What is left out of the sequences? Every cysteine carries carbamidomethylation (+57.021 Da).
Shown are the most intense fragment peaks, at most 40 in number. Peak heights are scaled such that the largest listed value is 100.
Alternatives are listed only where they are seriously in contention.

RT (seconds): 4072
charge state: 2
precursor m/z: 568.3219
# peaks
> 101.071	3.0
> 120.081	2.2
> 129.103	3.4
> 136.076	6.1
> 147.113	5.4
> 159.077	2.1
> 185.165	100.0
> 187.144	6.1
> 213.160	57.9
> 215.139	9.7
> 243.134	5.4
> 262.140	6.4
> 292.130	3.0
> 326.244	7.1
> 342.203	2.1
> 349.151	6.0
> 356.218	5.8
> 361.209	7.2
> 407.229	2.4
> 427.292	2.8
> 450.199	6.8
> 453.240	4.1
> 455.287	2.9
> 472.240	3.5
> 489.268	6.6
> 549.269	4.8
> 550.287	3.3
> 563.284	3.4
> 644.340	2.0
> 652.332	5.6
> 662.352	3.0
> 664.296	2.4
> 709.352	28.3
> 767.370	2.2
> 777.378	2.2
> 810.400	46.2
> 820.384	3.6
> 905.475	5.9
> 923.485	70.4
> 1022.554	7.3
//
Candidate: LVLTGYQVDK (near certain, 99%)
Mods: none
Calculated mass: 1134.6285 Da
Share of listed intensity explained: 90%
Bond coverage: 9 of 9
From protein: Cystatin-A (CSTA, P01040)
Taxon: Homo sapiens
Observed mass: 1134.629 Da
Order taken from the database: none
Peaks accounted for: 101.071: imm. Q | 129.103: y1-H2O+ | 136.076: imm. Y | 147.113: y1+ | 159.077: int TG | 185.165: a2+ | 187.144: int LT-CO | 213.160: b2+ | 215.139: int LT | 262.140: y2+ | 292.130: int YQ | 326.244: b3+ | 349.151: int GYQ | 361.209: y3+ | 427.292: b4+ | 450.199: int TGYQ | 453.240: y8-H2O++ | 472.240: y4-NH3+ | 489.268: y4+ | 652.332: y5+ | 709.352: y6+ | 810.400: y7+ | 905.475: y8-H2O+ | 923.485: y8+ | 1022.554: y9+

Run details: The biological material was derived from Homo sapiens. Peptides were fragmented with HCD.